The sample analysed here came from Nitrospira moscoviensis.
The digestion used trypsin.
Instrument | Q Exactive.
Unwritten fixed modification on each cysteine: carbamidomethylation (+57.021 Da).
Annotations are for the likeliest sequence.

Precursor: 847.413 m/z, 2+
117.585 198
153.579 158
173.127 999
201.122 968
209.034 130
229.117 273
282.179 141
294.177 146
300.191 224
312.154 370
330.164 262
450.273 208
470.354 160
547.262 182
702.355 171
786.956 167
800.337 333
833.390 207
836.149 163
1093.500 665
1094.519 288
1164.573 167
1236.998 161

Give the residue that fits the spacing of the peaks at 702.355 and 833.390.
The spacing comes out at 131.035. That corresponds to methionine (M), residue mass 131.040.

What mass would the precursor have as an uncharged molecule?
A neutral mass of 1692.811 Da follows from (m/z − 1.00728) × 2.

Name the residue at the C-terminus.
It is lysine (K).

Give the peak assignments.
173.13 -> a2 | 201.12 -> b2 | 229.12 -> internal VE | 282.18 -> b3-H2O | 294.18 -> y2 | 300.19 -> b3 | 312.15 -> internal VET-H2O | 330.16 -> internal VET | 450.27 -> y4 | 547.26 -> y9^2 | 702.36 -> y6 | 833.39 -> y7 | 1093.50 -> y9 | 1164.57 -> y10

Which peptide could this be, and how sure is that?
SIVETAPYMHDGVFK
Confidence in the match: confident, 99%

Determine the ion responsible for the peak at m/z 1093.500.
Ion y9 is the peak at m/z 1093.500: the last 9 residues (PYMHDGVFK), charge 1+.

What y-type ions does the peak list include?
y2, y4, y6, y7, y9 and y10.

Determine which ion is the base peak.
Ion: a2. m/z: 173.127. Corresponds to the first 2 residues (SI), charge 1+, minus CO.